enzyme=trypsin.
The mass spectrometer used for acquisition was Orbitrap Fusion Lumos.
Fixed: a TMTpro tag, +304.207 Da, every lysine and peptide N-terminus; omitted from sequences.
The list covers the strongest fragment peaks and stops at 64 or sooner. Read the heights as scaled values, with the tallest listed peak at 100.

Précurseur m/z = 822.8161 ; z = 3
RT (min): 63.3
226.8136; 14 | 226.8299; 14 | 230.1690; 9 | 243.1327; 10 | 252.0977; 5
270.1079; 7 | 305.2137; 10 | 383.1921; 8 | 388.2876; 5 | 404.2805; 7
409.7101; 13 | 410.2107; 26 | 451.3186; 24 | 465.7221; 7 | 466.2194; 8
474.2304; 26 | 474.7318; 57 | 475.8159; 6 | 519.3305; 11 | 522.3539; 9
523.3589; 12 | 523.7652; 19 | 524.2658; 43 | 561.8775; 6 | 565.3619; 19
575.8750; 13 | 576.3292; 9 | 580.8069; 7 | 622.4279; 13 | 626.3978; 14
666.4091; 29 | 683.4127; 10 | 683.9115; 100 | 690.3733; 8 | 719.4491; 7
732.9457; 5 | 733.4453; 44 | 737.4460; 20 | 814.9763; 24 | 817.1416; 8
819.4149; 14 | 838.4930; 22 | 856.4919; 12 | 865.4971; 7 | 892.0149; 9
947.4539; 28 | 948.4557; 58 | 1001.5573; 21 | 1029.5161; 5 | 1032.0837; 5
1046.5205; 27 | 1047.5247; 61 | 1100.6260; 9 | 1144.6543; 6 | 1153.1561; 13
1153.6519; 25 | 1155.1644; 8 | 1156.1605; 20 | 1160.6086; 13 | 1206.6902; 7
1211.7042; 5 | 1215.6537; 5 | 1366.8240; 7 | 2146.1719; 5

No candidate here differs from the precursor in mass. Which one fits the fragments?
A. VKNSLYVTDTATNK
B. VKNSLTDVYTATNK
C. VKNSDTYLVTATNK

B - VKNSLTDVYTATNK. b and y ions matched in the spectrum: 13 for A, 19 for B and 11 for C.

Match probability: 99%
Assigned peaks: b7^2 683.9115, b8^2 733.4453, y3 666.4091, b9^2 814.9763, y1 451.3186, y5 838.4930, y6 1001.5573, y4 737.4460, y2 565.3619, b6^2 626.3978, b5^2 575.8750, b10-18^2 856.4919, b4^2 519.3305, cleaved tag 305.2137, y7 1100.6260, b11-18^2 892.0149, parent-17^3 817.1416, b10^2 865.4971, b1 404.2805, b7 1366.8240, b3^2 475.8159, y13^2 1032.0837, y8 1215.6537